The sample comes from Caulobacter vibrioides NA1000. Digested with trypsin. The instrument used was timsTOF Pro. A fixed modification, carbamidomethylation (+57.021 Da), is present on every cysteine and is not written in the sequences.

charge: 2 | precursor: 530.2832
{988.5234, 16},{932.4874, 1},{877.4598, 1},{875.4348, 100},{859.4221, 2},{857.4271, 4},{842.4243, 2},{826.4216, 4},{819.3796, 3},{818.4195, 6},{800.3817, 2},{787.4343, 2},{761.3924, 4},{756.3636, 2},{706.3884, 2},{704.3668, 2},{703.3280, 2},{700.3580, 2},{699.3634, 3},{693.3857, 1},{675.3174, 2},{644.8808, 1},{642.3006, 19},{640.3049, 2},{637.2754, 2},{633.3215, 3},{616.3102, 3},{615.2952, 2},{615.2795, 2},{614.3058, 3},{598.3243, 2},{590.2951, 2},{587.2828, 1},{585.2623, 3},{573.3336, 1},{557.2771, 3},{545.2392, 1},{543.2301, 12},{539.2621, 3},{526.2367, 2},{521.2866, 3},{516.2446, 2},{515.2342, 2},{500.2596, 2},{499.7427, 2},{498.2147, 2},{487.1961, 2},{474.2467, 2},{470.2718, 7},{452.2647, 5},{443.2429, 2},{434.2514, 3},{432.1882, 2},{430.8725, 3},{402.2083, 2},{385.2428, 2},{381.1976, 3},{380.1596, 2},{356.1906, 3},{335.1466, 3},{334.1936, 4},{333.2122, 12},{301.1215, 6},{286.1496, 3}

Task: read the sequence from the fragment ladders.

The neutral mass is 1058.552 Da for the 2+ precursor at m/z 530.2832.

Series: y; read from: C-terminus; start: water plus a proton (19.018):
y ion 333.2122: +314.1944 = a gap, left open
y ion 470.2718: +137.0596 = H
y ion 704.3668: +234.0950 = perhaps A + Y, or F + S, or H + P (order unknown)
y ion 761.3924: +57.0256 = G
y ion 818.4195: +57.0271 = G
y ion 875.4348: +57.0153 = G
y ion 988.5234: +113.0886 = L/I
Whole peptide (MH+) minus the last y ion: 71.04 = A

b series (read from the N-terminus; start 1.007, a proton):
b ion 356.1906: +355.1833 = a gap, left open
b ion 590.2951: +234.1045 = perhaps A + Y, or F + S, or H + P (order unknown)
b ion 826.4216: +236.1265 = perhaps H + V (order unknown)
Difference between MH+ less water and the last b ion: 215.13 = perhaps K + S (order unknown)

Across the two ladders, b 826.4216 to the complement of y 333.2122: 99.07 = V

From these steps alone: ALGGG[gap 234.1045]HV[gap 215.13]. Any L could be I.

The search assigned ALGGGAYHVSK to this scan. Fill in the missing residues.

234.1045: AY, 234.100 by calculation
215.13: SK, 215.127 by calculation
Calculated mass 1058.551 Da; observed 1058.552 Da.

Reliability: near certain, 99%
Fragment assignments:
875.4348 → y9
988.5234 → y10
333.2122 → y3
470.2718 → y4
818.4195 → y8
452.2647 → y4-H2O
857.4271 → y9-H2O
761.3924 → y7
826.4216 → b9
616.3102 → y5-NH3
521.2866 → parent-H2O^2
381.1976 → y7^2
356.1906 → b5
704.3668 → y6
590.2951 → b7